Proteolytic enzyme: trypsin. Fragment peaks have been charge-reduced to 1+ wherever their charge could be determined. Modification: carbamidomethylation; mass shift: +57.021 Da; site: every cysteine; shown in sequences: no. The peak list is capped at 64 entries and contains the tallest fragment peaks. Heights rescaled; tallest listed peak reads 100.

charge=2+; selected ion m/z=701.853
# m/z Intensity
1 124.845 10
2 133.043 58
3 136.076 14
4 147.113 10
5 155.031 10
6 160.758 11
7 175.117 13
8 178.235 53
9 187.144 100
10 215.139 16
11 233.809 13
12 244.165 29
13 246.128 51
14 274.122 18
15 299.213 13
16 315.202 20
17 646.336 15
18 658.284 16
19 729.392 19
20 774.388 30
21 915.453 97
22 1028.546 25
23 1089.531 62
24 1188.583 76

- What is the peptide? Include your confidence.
  TLCLDASNNVAPK
Probability correct: 99%

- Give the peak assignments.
  m/z 133.043: imm. C(cam)
m/z 147.113: y1
m/z 187.144: a2
m/z 215.139: b2
m/z 244.165: y2
m/z 246.128: LC-CO internal
m/z 274.122: LC internal
m/z 315.202: y3
m/z 729.392: y7
m/z 915.453: y9
m/z 1028.546: y10
m/z 1188.583: y11